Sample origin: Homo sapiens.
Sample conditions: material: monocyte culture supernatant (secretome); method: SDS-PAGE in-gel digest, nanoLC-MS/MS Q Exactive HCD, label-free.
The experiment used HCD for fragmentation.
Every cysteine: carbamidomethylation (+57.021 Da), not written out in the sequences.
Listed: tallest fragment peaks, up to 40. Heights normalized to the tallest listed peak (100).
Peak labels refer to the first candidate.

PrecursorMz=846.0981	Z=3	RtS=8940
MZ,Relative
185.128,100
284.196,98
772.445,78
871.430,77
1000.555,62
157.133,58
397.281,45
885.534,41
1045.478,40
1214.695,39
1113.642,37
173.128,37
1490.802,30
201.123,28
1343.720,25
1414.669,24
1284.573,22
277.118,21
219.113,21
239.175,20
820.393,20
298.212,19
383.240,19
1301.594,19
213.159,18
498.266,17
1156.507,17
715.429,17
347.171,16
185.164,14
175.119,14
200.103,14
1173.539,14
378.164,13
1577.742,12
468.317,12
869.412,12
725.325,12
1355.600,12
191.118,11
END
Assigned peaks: 772.445 y6 | 1000.555 y8 | 885.534 y7 | 1214.695 y10 | 1113.642 y9 | 1490.802 y12 | 1343.720 y11 | 715.429 y5 | 175.119 y1 | 378.164 int(FET)
Proposed peptide: QGPYEN[Deamidated]RTVFETLDIGWQLLR 75%; alternatively Q[Deamidated]GPYENRTVFETLDIGWQLLR 10%; alternatively QGPYENRTVFETLDIGWQLLR selected as M+1 5%
Organism: Homo sapiens
Measured neutral mass: 2535.272 Da